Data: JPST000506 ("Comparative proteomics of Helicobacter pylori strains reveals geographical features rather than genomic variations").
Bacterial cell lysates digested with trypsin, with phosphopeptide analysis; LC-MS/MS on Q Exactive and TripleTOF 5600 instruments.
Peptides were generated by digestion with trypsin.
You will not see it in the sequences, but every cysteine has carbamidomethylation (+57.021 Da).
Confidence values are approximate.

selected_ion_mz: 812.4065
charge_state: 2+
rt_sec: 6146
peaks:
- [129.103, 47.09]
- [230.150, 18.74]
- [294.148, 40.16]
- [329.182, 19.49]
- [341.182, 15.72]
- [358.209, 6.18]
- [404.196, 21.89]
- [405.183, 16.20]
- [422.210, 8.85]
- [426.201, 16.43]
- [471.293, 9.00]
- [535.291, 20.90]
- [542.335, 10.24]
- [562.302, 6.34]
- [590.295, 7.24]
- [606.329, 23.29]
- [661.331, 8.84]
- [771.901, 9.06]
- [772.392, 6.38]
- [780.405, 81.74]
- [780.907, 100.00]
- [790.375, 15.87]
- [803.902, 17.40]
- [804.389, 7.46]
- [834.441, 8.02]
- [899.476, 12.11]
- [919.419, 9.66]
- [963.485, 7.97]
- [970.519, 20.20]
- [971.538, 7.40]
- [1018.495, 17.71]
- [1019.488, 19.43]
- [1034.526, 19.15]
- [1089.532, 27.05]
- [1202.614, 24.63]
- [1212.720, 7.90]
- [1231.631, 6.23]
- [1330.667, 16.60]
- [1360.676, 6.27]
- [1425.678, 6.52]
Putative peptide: KAENFAEEVALQM[Oxidation]K, probability 99%
Monoisotopic mass: 1622.7974 Da; Source protein: Elongation factor Ts (tsf, P55975); Residues whose order the peaks leave open: K1-E3, N4-F5, M13-K14
Annotated peaks: 129.103 -> y1-H2O | 230.150 -> y2-CH4SO | 294.148 -> y2 | 329.182 -> b3 | 358.209 -> y3-CH4SO | 404.196 -> y3-H2O | 405.183 -> y3-NH3 | 422.210 -> y3 | 426.201 -> b4-NH3 | 471.293 -> y4-CH4SO | 535.291 -> y4 | 562.302 -> a5 | 590.295 -> b5 | 606.329 -> y5 | 661.331 -> b6 | 780.405 -> parent-CH4SO²⁺ | 780.907 -> parent-CH4SO²⁺ isotope | 790.375 -> b7 | 803.902 -> parent-NH3²⁺ | 834.441 -> y7 | 919.419 -> b8 | 963.485 -> y8 | 970.519 -> y9-CH4SO | 1018.495 -> b9 | 1034.526 -> y9 | 1089.532 -> b10 | 1202.614 -> b11 | 1231.631 -> y11-CH4SO | 1330.667 -> b12 | 1360.676 -> y12-CH4SO